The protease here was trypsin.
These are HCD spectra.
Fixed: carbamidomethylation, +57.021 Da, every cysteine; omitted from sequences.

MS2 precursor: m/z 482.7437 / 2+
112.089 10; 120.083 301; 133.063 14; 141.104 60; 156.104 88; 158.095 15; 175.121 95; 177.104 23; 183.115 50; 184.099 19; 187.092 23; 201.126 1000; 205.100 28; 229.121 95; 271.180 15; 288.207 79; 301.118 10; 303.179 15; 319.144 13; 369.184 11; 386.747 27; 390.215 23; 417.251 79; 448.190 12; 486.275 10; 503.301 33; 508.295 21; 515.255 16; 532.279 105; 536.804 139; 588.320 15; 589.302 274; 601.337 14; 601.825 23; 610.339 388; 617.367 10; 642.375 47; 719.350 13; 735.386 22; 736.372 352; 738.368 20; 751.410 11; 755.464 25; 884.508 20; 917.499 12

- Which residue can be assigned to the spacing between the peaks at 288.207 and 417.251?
  gap=129.044; residue=glutamate (E); residue mass=129.043

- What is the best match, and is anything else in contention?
    DIFGN[+0.9840]EIR (near certain)

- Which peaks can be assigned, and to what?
  m/z 112.089: Imm-R-NH3
m/z 120.083: Imm-F
m/z 158.095: y1-NH3
m/z 175.121: y1
m/z 177.104: internal FG-CO
m/z 201.126: a2
m/z 205.100: internal FG
m/z 229.121: b2
m/z 271.180: y2-NH3
m/z 288.207: y2
m/z 417.251: y3
m/z 515.255: y4-NH3
m/z 532.279: y4
m/z 589.302: y5
m/z 719.350: y6-NH3
m/z 736.372: y6